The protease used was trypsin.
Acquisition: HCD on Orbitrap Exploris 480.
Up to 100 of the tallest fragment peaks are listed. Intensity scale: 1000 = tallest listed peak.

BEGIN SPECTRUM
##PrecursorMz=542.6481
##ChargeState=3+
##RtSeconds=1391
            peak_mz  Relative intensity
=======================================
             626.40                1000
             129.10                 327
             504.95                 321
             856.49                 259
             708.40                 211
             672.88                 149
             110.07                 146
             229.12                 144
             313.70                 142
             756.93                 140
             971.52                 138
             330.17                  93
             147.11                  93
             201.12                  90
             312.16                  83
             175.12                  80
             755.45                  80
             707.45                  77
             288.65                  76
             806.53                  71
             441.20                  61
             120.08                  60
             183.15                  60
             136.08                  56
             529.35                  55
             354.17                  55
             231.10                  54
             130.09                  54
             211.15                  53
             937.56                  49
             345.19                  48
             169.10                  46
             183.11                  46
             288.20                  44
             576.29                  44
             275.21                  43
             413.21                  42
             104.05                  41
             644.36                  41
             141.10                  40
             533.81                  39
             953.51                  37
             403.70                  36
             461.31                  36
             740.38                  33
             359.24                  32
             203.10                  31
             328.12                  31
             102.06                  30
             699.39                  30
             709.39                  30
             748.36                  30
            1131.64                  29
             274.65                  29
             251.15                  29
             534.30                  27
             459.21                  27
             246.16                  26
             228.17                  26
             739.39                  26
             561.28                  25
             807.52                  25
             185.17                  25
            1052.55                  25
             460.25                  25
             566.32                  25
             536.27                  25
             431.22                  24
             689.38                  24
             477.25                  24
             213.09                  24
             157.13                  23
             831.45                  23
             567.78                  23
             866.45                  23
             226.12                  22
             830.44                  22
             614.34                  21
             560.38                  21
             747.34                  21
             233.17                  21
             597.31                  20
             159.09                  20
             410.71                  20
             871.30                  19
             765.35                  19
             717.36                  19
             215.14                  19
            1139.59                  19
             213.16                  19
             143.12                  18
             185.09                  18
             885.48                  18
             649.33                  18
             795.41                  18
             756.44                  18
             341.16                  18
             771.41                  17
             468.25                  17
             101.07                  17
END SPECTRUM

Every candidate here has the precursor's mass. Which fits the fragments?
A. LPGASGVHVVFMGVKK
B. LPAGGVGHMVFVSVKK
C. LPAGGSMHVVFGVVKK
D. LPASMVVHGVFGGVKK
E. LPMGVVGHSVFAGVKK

B, that is, LPAGGVGHMVFVSVKK.

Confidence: 99%
Fragment annotation: 129.10: y1-H2O, 504.95: y15^3, 708.40: y14^2, 672.88: y13^2, 110.07: imm(H), 756.93: y15^2, 147.11: y1, 707.45: y6, 120.08: imm(F), 183.15: a2, 130.09: y1-NH3, 211.15: b2, 937.56: y8, 345.19: b8^2, 275.21: y2, 104.05: imm(M), 644.36: y12^2, 461.31: y4, 699.39: y14-H2O^2, 1131.64: y10, 460.25: b10^2, 566.32: y10^2, 689.38: b8, 226.12: int(PAG), 560.38: y5, 410.71: b9^2